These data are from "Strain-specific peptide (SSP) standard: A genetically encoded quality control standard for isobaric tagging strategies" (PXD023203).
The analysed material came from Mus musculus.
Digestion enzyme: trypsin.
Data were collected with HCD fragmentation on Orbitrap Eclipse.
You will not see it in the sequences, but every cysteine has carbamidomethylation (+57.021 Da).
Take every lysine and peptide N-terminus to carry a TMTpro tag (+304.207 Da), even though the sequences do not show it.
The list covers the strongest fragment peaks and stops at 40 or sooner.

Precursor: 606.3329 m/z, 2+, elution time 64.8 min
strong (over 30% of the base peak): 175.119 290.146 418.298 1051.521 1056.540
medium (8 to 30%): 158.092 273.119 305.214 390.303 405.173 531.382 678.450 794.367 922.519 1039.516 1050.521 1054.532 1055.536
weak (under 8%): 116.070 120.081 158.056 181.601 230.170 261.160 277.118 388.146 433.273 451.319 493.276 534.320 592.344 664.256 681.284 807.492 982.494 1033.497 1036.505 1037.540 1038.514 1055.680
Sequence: IIFEDDR (near certain)
PTMs: only the fixed ones | Chemical formula: C48[13C]7H87N11[15N]2O17 | Precursor error: -0.5 ppm | Explained intensity: 61% | Bond coverage: 6 of 6 | Taxon: Mus musculus | Stretches of unproven order: none
Ions assigned: 290.15 [y2] | 175.12 [y1] | 418.30 [b1] | 531.38 [b2] | 922.52 [b5] | 390.30 [a1] | 305.21 [whole tag] | 405.17 [y3] | 273.12 [y2-NH3] | 158.09 [y1-NH3] | 678.45 [b3] | 794.37 [y6] | 120.08 [immonium F] | 1037.54 [b6] | 807.49 [b4] | 681.28 [y5] | 388.15 [y3-NH3] | 261.16 [internal IF] | 277.12 [internal FE] | 664.26 [y5-NH3]